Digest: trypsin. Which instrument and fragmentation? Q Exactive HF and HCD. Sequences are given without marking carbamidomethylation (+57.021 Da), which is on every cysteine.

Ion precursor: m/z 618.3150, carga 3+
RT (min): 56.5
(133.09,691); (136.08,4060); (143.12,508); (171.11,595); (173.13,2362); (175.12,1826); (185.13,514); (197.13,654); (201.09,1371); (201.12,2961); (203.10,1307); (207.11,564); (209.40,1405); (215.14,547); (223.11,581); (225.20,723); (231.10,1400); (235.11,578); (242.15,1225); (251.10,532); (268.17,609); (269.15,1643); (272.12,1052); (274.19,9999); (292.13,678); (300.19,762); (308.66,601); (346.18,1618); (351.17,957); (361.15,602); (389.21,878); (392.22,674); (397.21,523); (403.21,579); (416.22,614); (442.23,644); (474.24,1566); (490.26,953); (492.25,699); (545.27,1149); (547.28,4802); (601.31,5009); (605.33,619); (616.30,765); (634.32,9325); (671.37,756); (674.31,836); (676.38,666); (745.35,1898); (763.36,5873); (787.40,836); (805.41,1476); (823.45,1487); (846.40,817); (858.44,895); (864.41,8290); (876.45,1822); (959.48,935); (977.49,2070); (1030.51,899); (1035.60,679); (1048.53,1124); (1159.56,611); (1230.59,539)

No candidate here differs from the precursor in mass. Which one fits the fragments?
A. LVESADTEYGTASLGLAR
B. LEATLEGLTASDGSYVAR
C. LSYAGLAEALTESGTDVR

Choice C, LSYAGLAEALTESGTDVR. The b and y ion matches total 1 for A, 1 for B and 15 for C.

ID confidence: very strong
Peak assignments:
  274.19 y2
  634.32 y6
  864.41 y8
  763.36 y7
  547.28 y5
  136.08 immonium Y
  201.12 b2
  173.13 a2
  977.49 y9
  745.35 y7-H2O
  175.12 y1
  876.45 b9
  346.18 b3-H2O
  474.24 b5-H2O
  805.41 b8
  231.10 int TE
  201.09 int AE
  203.10 int TE-CO
  242.15 int AGL
  1048.53 y10
  272.12 int AEA
  490.26 y4
  959.48 y9-H2O
  1030.51 y10-H2O
  858.44 b9-H2O
  389.21 y3
  787.40 b8-H2O
  846.40 y8-H2O
  616.30 y6-H2O
  492.25 b5
  292.13 int YAG
  197.13 int LT-H2O
  605.33 b6
  1159.56 y11-H2O
  308.66 y6-H2O^2+
  171.11 int GL
  223.11 int SY-CO
  235.11 int YA
  207.11 int YA-CO
  215.14 int LT
  1230.59 y12-H2O
  251.10 int SY
  185.13 int LA
  143.12 int GL-CO